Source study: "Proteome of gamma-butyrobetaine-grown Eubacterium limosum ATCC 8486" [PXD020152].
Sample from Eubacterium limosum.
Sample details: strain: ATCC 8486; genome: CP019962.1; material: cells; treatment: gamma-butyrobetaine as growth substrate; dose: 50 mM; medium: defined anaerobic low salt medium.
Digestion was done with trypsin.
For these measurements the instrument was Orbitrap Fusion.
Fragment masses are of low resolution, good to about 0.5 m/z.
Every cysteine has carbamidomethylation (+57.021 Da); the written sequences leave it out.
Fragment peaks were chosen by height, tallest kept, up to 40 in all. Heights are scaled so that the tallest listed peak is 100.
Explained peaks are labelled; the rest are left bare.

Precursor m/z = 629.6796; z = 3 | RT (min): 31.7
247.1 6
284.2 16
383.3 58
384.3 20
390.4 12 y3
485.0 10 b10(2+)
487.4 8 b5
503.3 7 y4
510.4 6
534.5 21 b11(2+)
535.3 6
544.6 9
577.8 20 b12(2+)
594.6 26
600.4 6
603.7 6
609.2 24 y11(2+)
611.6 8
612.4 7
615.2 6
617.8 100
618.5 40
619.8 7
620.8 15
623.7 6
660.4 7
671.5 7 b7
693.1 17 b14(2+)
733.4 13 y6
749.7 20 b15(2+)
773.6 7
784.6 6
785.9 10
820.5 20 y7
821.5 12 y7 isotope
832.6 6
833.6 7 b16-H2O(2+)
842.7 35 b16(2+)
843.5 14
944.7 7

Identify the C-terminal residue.
Lysine, K.

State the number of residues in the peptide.
Number of residues: 18.

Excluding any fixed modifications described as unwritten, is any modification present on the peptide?
None.

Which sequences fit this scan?
KTTGVALPEAVSTEIWGK
Probability: 99%
Lower-ranked matches: none